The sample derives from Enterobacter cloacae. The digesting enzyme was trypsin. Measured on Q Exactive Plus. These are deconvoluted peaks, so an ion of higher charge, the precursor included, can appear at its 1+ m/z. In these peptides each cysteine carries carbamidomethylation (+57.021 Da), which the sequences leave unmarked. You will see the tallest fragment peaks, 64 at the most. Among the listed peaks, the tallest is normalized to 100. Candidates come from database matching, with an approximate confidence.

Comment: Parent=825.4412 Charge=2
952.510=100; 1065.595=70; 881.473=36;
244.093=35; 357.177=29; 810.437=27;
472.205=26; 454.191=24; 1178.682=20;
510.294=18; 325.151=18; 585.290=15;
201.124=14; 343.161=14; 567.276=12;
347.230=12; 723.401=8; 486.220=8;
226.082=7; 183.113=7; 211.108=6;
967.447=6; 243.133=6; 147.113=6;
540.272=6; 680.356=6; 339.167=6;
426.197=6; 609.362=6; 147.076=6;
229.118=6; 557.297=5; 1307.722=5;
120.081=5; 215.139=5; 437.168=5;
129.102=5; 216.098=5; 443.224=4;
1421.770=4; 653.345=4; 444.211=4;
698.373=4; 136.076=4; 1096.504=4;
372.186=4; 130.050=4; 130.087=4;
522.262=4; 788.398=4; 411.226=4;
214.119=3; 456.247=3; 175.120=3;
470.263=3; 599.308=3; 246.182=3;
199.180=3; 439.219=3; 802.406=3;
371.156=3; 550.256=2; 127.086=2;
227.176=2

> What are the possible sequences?
1. EVNELIAASNVYTVK: 0.99

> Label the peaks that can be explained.
129.10 y(1)-H2O+
130.09 y(1)-NH3+
136.08 imm(Y)
147.11 y(1)+
199.18 int LI-CO
201.12 a(2)+
211.11 b(2)-H2O+
214.12 int VN
215.14 int EL-CO
216.10 int NE-CO
226.08 int NE-H2O
227.18 int LI
229.12 b(2)+
243.13 int EL
244.09 int NE
246.18 y(2)+
325.15 b(3)-H2O+
339.17 int NEL-H2O
343.16 b(3)+
347.23 y(3)+
357.18 int NEL
372.19 int ASNV
444.21 a(4)+
454.19 b(4)-H2O+
456.25 int VNEL
470.26 int NELI
472.21 b(4)+
510.29 y(4)+
557.30 a(5)+
567.28 b(5)-H2O+
585.29 b(5)+
609.36 y(5)+
680.36 b(6)-H2O+
698.37 b(6)+
723.40 y(6)+
810.44 y(7)+
881.47 y(8)+
952.51 y(9)+
1065.60 y(10)+
1178.68 y(11)+
1307.72 y(12)+
1421.77 y(13)+

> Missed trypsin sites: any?
None present.